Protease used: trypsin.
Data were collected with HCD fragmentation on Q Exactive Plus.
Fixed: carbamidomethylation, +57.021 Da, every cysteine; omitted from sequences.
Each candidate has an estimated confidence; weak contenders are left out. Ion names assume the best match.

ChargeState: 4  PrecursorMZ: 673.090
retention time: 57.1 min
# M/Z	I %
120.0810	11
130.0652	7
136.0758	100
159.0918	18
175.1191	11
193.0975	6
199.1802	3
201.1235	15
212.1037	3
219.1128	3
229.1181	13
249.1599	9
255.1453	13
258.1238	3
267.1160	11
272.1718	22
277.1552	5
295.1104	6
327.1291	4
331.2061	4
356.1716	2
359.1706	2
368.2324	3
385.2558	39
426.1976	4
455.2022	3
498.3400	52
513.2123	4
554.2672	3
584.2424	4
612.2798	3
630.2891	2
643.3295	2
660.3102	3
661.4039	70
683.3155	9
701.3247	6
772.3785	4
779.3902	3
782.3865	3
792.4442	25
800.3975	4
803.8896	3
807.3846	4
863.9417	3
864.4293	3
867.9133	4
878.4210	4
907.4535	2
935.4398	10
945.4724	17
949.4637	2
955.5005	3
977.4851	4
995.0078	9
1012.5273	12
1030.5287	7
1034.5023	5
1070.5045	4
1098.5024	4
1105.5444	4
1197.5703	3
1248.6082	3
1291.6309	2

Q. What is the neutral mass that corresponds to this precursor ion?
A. Subtract 1.00728 from the m/z and multiply the result by 4: 2688.331 Da.

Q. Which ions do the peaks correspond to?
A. y1 (175.1191) | y2 (272.1718) | y3 (385.2558) | y4 (498.3400) | y5 (661.4039) | y5 2+ (331.2061) | y6 (792.4442) | y7 (955.5005) | y8 (1012.5273) | y14 2+ (863.9417) | y15 2+ (945.4724) | y16 2+ (995.0078) | y17 2+ (1030.5287) | b2 (229.1181) | b6 (630.2891) | b7 (701.3247) | b8 (800.3975) | b11 (1248.6082) | b14 2+ (803.8896) | b16 2+ (867.9133) | y2-NH3 (255.1453) | y3-NH3 (368.2324) | b5-H2O (426.1976) | b6-H2O (612.2798) | b7-H2O (683.3155) | b8-H2O (782.3865) | a2 (201.1235) | int. PN (212.1037) | int. FA (219.1128) | int. YI-CO (249.1599) | int. WA (258.1238) | int. YM-CO (267.1160) | int. YI (277.1552) | int. YM (295.1104) | int. TWA (359.1706) | Imm-F (120.0810) | Imm-Y (136.0758) | Imm-W (159.0918)

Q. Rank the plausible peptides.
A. VEGGTWAVYERPNFAGYMYILPR, probability 0.99

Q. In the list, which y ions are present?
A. y1, y2, y3, y4, y5, y6, y7, y8, y14, y15, y16 and y17.